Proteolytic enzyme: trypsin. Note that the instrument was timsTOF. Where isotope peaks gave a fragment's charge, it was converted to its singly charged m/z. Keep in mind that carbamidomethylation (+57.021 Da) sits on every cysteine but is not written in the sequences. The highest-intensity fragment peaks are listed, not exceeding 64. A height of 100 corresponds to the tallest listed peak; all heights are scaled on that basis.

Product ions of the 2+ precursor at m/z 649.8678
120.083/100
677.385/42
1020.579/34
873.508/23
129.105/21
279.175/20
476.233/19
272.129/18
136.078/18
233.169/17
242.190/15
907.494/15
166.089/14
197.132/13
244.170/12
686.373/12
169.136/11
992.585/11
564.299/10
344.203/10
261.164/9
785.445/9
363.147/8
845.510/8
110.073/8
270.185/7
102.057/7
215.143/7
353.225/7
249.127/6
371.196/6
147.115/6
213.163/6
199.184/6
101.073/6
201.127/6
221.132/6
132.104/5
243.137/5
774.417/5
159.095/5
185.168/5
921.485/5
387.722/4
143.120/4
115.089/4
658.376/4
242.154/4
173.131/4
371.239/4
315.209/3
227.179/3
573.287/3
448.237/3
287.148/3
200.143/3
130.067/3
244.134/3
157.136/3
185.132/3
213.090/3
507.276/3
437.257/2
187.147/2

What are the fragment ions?
101.073 -> immonium Q | 110.073 -> immonium H | 120.083 -> immonium F | 166.089 -> y1 | 169.136 -> int. PV-CO | 197.132 -> int. PV | 242.154 -> b2 | 261.164 -> y2-H2O | 279.175 -> y2 | 344.203 -> int. PVF | 387.722 -> b7 2+ | 437.257 -> b8 2+ | 507.276 -> b4 | 564.299 -> b5 | 677.385 -> b6 | 845.510 -> a8 | 873.508 -> b8 | 992.585 -> a9 | 1020.579 -> b9

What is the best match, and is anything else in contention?
LQQHGIPVFIF [0.99]

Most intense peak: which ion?
The ion immonium F gives the peak at m/z 120.083; it corresponds to the immonium ion of phenylalanine.

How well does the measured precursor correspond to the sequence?
Calculated m/z 649.8664 implies an error of +2.1 ppm.

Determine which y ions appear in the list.
y1 and y2.